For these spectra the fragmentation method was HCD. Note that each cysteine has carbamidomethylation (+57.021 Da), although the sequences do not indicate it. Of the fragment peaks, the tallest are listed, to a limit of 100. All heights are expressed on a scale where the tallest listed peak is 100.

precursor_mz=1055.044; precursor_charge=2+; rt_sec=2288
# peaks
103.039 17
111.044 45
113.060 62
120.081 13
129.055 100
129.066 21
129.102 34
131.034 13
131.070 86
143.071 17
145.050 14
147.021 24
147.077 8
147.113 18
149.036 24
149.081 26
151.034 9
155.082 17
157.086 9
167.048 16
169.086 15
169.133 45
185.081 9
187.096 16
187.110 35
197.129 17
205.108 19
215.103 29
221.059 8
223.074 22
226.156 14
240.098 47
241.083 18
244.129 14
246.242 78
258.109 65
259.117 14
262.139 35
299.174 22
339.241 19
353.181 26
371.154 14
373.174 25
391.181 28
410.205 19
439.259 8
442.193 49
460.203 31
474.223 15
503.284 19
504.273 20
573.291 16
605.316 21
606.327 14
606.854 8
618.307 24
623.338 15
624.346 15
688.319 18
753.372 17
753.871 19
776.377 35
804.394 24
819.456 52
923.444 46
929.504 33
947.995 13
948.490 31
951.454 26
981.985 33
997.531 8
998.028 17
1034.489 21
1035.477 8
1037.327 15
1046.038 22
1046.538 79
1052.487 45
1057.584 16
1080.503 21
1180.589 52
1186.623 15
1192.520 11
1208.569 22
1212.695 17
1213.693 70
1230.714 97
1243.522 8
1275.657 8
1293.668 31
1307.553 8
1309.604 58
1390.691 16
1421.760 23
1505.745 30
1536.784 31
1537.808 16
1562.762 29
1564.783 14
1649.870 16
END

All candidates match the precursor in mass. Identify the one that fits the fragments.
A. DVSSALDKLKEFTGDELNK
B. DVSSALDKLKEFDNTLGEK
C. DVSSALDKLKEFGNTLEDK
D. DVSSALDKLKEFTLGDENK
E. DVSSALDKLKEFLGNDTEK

C, DVSSALDKLKEFGNTLEDK. b and y ions matched in the spectrum: 21 for A, 20 for B, 23 for C, 19 for D and 19 for E.

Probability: 99%
Assignments: immonium F (120.081); y1-H2O (129.102); y1 (147.113); a2 (187.110); b2 (215.103); y2-H2O (244.129); y2 (262.139); b4-H2O (371.154); y3-H2O (373.174); y3 (391.181); b5-H2O (442.193); b5 (460.203); y4 (504.273); b6 (573.291); y5 (605.316); b7 (688.319); y7 (776.377); y8 (923.444); b9 (929.504); y17 2+ (947.995); b18 2+ (981.985); y18 2+ (997.531); y18 2+ M+1 (998.028); y9-H2O (1034.489); y9-NH3 (1035.477); precursor-H2O 2+ (1046.038); precursor-NH3 2+ (1046.538); y9 (1052.487); b10 (1057.584); y10 (1180.589); b11 (1186.623); y11-H2O (1275.657); y11 (1293.668); y12 (1421.760); y13 (1536.784); y14 (1649.870)